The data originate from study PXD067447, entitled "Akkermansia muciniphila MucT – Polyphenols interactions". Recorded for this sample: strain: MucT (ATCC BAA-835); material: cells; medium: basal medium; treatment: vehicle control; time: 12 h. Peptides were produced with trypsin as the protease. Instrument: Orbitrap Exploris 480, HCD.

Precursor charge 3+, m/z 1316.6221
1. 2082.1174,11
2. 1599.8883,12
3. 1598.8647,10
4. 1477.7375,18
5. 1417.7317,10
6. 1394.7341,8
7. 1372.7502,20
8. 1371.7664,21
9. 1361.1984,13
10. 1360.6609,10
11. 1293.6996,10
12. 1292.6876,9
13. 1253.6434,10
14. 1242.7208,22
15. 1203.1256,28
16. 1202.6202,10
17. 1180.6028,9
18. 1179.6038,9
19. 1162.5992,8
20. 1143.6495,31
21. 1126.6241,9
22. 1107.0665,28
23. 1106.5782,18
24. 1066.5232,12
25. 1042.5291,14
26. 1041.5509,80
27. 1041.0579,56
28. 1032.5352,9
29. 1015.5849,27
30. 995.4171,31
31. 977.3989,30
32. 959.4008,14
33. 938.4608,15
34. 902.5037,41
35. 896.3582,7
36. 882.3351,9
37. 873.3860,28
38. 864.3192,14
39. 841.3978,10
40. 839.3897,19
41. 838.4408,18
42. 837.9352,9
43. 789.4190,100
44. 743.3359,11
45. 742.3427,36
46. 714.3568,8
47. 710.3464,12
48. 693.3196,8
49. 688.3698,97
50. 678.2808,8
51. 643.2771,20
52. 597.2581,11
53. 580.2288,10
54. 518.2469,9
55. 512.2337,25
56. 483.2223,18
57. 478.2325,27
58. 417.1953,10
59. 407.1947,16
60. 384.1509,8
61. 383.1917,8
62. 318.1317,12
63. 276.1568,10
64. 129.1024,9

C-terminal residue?
Lysine (K).

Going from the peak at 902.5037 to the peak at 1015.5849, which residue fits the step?
Observed 113.0812, residue mass 113.0841, matched to leucine or isoleucine (L/I).

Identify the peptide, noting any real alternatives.
1. TTDVTGCCTLPEGVEMVMPGDNVNLEVQLITPIAMEK (confidence 90%)

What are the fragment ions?
- y7, 789.4190
- y6, 688.3698
- y19(2+)+i, 1041.5509
- y19(2+), 1041.0579
- y8, 902.5037
- b10, 995.4171
- y10, 1143.6495
- b10-18, 977.3989
- y9, 1015.5849
- y4, 478.2325
- internal-PEGVE, 512.2337
- y11, 1242.7208
- y12, 1371.7664
- internal-PEGVEM, 643.2771
- y20(2+), 1106.5782
- internal-PGDNV, 483.2223
- y3, 407.1947
- b9-18, 864.3192
- b3, 318.1317
- b4, 417.1953
- y14, 1598.8647
- y2, 276.1568
- b9, 882.3351
- y10-17, 1126.6241
- b5, 518.2469
- y1-18, 129.1024
- y19-17(2+), 1032.5352
- b7, 678.2808
- internal-PGDN, 384.1509
- internal-PEGV, 383.1917

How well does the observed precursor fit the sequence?
-7.6 ppm, based on a calculated m/z of 1316.6322.

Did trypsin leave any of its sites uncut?
None present.

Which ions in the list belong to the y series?
y2, y3, y4, y6, y7, y8, y9, y10, y11, y12, y14, y19 and y20.

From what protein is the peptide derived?
Elongation factor Tu (tuf, B2UQY9), residues 335 to 371.